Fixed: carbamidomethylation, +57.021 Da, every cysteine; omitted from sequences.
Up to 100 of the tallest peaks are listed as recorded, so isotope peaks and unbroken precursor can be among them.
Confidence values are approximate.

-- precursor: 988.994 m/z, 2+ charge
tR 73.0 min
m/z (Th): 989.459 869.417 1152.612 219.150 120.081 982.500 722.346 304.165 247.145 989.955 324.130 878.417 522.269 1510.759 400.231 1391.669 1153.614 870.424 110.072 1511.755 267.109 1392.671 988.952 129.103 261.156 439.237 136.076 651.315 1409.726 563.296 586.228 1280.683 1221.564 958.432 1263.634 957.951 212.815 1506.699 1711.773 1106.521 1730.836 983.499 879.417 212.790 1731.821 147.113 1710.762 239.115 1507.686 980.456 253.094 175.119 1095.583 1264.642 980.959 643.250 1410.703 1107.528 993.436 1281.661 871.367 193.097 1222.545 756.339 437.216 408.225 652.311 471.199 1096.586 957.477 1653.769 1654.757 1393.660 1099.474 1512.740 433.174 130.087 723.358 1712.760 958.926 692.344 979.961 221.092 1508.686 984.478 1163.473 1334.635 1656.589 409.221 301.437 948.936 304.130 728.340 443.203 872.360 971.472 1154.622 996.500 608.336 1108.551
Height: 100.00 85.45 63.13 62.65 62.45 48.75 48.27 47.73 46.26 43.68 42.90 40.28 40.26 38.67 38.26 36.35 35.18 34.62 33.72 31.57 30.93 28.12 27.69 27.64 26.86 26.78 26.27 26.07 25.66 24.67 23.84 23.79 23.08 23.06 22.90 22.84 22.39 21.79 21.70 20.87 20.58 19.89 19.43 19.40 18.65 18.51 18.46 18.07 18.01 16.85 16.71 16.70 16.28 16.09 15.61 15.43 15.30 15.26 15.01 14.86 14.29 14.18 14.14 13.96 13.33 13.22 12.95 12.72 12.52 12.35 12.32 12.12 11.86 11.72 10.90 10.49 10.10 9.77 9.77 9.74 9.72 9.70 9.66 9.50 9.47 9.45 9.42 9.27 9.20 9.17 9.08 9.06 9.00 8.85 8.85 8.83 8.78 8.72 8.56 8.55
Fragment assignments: 147.113 [y1], 261.156 [y2], 408.225 [y3], 522.269 [y4], 651.315 [y5], 722.346 [y6], 869.417 [y7], 982.500 [y8], 1095.583 [y9], 1152.612 [y10], 1280.683 [y11], 1409.726 [y12], 1510.759 [y13], 1730.836 [y15], 247.145 [b2], 304.165 [b3], 1108.551 [b10], 129.103 [y1-H2O], 130.087 [y1-NH3], 1263.634 [y11-NH3], 219.150 [a2], 193.097 [int(GY-CO)], 221.092 [int(GY)], 120.081 [imm F], 136.076 [imm Y], 870.424 [y7 13C], 983.499 [y8 13C], 1096.586 [y9 13C], 1153.614 [y10 13C], 1154.622 [y10 13C2], 1264.642 [y11-NH3 13C], 1511.755 [y13 13C]
Proposed peptide: FVGYTEQGLIFAENFNK
P(correct): 99%
Calculated monoisotopic mass: 1975.9680 Da
Matched intensity: 44%
Bond coverage: 15 of 16
Organism: Danio rerio
Neutral mass: 1975.973 Da

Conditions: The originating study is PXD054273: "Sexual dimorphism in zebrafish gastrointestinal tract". Organism: Danio rerio. Experimental condition: material: gastrointestinal tract. Protein cleavage by trypsin. Recorded with HCD fragmentation (instrument: Q Exactive HF).